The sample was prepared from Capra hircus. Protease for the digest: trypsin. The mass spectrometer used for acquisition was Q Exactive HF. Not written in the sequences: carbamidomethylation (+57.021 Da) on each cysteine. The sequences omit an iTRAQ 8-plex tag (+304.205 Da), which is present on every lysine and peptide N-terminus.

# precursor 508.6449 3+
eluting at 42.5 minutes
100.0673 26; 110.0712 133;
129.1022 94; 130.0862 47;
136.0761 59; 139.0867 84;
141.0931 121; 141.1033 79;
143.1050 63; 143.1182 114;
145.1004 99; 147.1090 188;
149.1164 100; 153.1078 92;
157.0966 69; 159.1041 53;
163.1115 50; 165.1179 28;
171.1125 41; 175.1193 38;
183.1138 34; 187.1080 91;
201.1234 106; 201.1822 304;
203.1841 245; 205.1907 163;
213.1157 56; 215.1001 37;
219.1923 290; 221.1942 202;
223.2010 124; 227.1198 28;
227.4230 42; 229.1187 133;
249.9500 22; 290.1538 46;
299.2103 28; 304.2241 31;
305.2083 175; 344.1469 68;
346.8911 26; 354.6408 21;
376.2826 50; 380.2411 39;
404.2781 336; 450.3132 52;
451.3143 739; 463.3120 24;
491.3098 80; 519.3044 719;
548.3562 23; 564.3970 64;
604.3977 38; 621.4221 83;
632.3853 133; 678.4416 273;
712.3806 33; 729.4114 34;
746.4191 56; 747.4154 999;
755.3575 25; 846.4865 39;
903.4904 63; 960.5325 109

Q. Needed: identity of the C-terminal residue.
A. Residue: lysine (K).

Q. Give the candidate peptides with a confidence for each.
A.
1) VDLDVGGLK, 0.99

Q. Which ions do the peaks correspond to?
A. 451.31 y_1; 564.40 y_2; 621.42 y_3; 678.44 y_4; 404.28 b_1; 519.30 b_2; 632.39 b_3; 747.42 b_4; 846.49 b_5; 903.49 b_6; 960.53 b_7; 729.41 b_4-H2O; 376.28 a_1; 491.31 a_2; 604.40 a_3; 129.10 internal-VG-CO; 143.12 internal-GL-CO; 157.10 internal-VG; 171.11 internal-GL; 187.11 internal-DV-CO; 201.12 internal-DL-CO; 215.10 internal-DV; 229.12 internal-DL; 305.21 tag ion